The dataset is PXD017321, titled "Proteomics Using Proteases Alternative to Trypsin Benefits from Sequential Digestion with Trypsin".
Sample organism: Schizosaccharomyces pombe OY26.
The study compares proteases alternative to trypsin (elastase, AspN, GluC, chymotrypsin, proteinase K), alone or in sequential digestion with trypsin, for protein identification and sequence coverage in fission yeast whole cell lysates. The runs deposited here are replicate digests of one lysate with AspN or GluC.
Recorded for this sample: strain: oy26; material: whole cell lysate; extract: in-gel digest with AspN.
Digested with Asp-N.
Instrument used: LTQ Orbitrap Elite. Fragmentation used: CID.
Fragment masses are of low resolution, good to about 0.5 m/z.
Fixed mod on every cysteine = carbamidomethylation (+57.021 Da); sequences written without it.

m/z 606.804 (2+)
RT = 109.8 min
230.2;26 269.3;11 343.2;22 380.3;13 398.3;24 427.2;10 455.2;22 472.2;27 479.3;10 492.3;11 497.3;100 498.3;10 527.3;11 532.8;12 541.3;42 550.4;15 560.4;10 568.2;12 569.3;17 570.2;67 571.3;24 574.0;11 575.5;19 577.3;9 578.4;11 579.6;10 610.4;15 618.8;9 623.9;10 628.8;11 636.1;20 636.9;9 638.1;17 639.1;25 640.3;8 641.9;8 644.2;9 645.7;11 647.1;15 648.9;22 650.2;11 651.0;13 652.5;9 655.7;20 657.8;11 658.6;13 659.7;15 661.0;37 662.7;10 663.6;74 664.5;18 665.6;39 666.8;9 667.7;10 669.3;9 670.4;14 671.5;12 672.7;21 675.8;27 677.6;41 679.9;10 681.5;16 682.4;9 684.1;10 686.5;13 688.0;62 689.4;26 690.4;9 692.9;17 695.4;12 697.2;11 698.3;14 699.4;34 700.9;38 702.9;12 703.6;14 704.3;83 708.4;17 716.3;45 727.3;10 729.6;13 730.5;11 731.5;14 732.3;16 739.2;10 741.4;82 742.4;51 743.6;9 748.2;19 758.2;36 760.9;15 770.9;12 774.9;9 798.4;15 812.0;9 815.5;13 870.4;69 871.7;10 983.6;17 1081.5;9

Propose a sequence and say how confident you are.
#1 DNLEMLVEHI, probability 90%

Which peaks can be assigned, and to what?
230.2 -> b2 | 269.3 -> y2 | 343.2 -> b3 | 380.3 -> y3-18 | 398.3 -> y3 | 455.2 -> b4-17 | 472.2 -> b4 | 479.3 -> y4-18 | 497.3 -> y4 | 498.3 -> y4 isotope | 541.3 -> b9^2+ | 610.4 -> y5 | 716.3 -> b6 | 741.4 -> y6 | 742.4 -> y6 isotope | 798.4 -> b7-17 | 815.5 -> b7 | 870.4 -> y7 | 983.6 -> y8 | 1081.5 -> b9

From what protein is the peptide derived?
Hsp70 nucleotide exchange factor fes1 (fes1, O43030), residues 66 to 75.